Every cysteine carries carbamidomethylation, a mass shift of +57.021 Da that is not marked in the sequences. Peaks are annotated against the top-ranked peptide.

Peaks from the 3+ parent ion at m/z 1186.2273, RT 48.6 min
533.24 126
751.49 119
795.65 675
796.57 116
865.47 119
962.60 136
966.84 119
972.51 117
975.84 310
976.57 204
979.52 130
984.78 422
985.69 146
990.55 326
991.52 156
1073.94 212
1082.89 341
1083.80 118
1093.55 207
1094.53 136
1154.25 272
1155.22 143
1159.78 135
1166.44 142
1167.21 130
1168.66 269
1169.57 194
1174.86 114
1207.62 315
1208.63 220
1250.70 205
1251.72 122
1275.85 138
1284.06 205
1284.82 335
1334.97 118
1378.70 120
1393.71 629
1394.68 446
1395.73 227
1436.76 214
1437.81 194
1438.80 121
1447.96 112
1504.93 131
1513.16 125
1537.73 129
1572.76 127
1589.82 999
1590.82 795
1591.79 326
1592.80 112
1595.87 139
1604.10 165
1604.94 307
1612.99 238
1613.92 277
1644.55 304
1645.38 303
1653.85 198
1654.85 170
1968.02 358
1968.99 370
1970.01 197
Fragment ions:
533.24 → y5
751.49 → y7 +SM
865.47 → y8 +N
979.52 → y9 +N
1093.55 → y10 +N
1207.62 → y11 +N
1393.71 → y12 +W
1589.82 → y14 +PV
795.65 → y14 2+
1154.25 → y21 2+
1284.06 → y23 2+ +PY
1334.97 → y24 2+ +T
1595.87 → y29 2+
1644.55 → y30 2+ +P
990.55 → b9
1250.70 → b11 +PY
1436.76 → b12 +W
1537.73 → b13 +T
1968.02 → b18
984.78 → b18 2+
1082.89 → b20 2+ +PV
1513.16 → b27 2+
1612.99 → b29 2+ +TV
1572.76 → y14-NH3
972.51 → b9-H2O
962.60 → a9
991.52 → b9 M+1
1094.53 → y10 M+1
1208.63 → y11 M+1
1251.72 → b11 M+1
1394.68 → y12 M+1
1437.81 → b12 M+1
1590.82 → y14 M+1
1968.99 → b18 M+1
Ranking: {"IRPSSAYNTPYWTTNSGAPVWNNNNSMTVGTR": "99%"}
Modifications: none
Formula: C154H230N46O50S
Error: +0.3 ppm
Share of listed intensity explained: 63%
Observed mass: 3555.660 Da
Order not shown by the fragments: I1-R2, S4-N8, P10-Y11, T14-A18, P19-V20, S26-M27, T28-V29, G30-R32

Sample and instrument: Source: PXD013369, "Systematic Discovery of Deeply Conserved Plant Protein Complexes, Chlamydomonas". The sample is from Chlamydomonas reinhardtii. The sample: run type: fraction series; material: whole cells; fraction: 50. The peptides come from proteins digested with trypsin. Fragmentation was done with CID. MS2 resolution: low (0.5 m/z tolerance).